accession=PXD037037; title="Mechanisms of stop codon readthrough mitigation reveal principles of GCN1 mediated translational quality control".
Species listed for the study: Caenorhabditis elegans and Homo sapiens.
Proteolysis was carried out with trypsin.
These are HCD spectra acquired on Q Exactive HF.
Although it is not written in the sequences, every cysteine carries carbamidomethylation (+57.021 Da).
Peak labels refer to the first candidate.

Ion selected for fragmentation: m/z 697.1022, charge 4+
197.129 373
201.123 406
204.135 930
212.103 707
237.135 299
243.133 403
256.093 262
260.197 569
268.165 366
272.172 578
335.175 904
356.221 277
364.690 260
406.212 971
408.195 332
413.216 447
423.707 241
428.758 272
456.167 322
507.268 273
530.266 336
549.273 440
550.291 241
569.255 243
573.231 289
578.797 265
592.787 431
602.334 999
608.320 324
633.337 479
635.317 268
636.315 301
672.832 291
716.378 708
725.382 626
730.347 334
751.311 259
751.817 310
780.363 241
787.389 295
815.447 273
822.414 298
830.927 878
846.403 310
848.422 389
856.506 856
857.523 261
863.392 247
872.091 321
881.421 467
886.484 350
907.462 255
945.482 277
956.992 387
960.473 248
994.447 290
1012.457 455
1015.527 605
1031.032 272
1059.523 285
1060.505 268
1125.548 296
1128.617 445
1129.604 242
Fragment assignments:
204.14: y2
335.18: y3
406.21: y4
602.33: y6
716.38: y7
815.45: y8
886.48: y9
1015.53: y10
1128.62: y11
633.34: y12++
725.38: y14++
830.93: y16++
780.36: b8
881.42: b9
1012.46: b10
1125.55: b11
822.41: y16-NH3++
256.09: b3-H2O
863.39: b9-H2O
994.45: b10-H2O
197.13: internal PV
201.12: internal VT
212.10: internal PN
237.14: internal VH
243.13: internal LE
268.17: internal PVA
635.32: internal PSHLEA
Rank 1: GSEGNVHVTMLPNPSHLEAVNPVAMGK (confidence 0.99)
PTMs: none
Formula: C119H193N35O38S2
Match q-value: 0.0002
Protein: Probable 2-oxoadipate dehydrogenase complex component E1 homolog (ogdh-2, Q23629)
Protein positions: 263-289
Order not shown by the fragments: G1-V8, P12-N13, P14-S15, P22-V23, G26-K27